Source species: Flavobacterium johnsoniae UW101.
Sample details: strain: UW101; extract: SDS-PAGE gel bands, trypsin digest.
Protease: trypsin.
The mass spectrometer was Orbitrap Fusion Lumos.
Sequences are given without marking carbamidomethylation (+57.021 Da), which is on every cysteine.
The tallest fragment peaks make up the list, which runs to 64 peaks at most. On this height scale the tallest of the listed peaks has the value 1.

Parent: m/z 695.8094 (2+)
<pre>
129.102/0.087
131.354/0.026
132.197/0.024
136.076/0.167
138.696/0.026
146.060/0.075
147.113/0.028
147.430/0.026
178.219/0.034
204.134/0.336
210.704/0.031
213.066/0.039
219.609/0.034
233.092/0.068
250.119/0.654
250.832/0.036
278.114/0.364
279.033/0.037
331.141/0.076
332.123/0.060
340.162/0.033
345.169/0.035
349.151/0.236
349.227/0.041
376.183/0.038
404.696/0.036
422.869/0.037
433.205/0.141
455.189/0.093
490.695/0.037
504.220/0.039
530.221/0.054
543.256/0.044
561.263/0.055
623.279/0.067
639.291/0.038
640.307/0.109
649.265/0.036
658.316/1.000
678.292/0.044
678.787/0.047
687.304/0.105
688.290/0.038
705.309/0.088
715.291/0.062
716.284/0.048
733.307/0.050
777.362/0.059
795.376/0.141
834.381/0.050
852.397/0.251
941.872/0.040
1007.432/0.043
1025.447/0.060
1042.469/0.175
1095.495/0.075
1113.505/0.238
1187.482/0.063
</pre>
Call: NYAW[+3.9949]GHPQGGDGK
Reliability: very likely, 90%
PTMs: oxidation to kynurenine on W4
Monoisotopic mass: 1389.6062 Da
Mass error: -1.4 ppm
Protein's organism: Flavobacterium johnsoniae
Labelled peaks: y1-H2O+ = 129.102; Imm-Y = 136.076; y1+ = 147.113; y2+ = 204.134; a2+ = 250.119; b2+ = 278.114; b3-H2O+ = 331.141; b3-NH3+ = 332.123; int. PQGG = 340.162; b3+ = 349.151; y4+ = 376.183; y5+ = 433.205; int. PQGGD = 455.189; y6-H2O+ = 543.256; y6+ = 561.263; y7-H2O+ = 640.307; y7+ = 658.316; parent-NH3++ = 687.304; a6+ = 705.309; b6-H2O+ = 715.291; b6-NH3+ = 716.284; b6+ = 733.307; y8-H2O+ = 777.362; y8+ = 795.376; y9-H2O+ = 834.381; y9+ = 852.397; y10-NH3+ = 1025.447; y10+ = 1042.469; y11-H2O+ = 1095.495; y11+ = 1113.505; b11+ = 1187.482